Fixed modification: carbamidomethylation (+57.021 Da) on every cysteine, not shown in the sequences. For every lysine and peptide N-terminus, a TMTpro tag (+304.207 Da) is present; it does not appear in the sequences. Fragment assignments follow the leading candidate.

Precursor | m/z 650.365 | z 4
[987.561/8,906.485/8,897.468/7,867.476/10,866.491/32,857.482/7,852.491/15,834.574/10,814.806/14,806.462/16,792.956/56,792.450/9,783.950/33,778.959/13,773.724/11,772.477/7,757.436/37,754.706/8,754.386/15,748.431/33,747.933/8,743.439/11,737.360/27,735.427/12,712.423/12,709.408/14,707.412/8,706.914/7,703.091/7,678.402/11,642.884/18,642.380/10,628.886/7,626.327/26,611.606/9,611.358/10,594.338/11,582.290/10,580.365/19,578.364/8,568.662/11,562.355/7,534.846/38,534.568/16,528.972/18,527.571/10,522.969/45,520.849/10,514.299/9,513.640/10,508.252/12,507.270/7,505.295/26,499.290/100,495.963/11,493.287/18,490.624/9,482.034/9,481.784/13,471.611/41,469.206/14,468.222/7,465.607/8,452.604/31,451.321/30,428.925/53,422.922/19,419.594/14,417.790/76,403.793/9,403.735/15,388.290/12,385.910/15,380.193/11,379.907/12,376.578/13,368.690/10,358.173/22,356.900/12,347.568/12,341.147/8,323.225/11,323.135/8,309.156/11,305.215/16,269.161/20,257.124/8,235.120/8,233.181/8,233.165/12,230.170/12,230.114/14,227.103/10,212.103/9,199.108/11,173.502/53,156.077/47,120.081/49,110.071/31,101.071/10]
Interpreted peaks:
101.07 imm. Q
110.07 imm. H
120.08 imm. F
156.08 y1
212.10 int QT-H2O
230.11 int QT
235.12 int PH
257.12 int QQ
269.16 y2
305.22 intact tag
356.90 b4+++
358.17 int QTQ
368.69 y6-H2O++
380.19 y3-NH3
385.91 b5+++
417.79 b2++
428.93 b6+++
452.60 b7+++
471.61 b8+++
505.30 b9+++
507.27 y4-H2O
508.25 y4-NH3
528.97 b10+++
534.85 b4++
578.36 b5++
626.33 y5
642.88 b6++
678.40 b7++
706.91 b8++
707.41 b8++ M+1
737.36 y6-NH3
748.43 b9-H2O++
754.39 y6
757.44 b9++
783.95 b10-H2O++
792.96 b10++
834.57 b2
857.48 b11-H2O++
866.49 b11++
867.48 y7
Interpretation: PKPHSEAGTAFIQTQQLH, confident, 99%
Modified residues: only the fixed ones | Calculated mass: 2597.4211 Da | Backbone bonds with an ion: 13 of 17 | Species: Mus musculus | Precursor neutral mass: 2597.431 Da | Specificity: one end was not made by the enzyme

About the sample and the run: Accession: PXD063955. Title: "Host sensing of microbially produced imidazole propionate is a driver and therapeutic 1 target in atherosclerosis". The sample was sourced from Mus musculus. The proteins had been digested by trypsin. Precursors were fragmented using HCD; instrument: Orbitrap Fusion.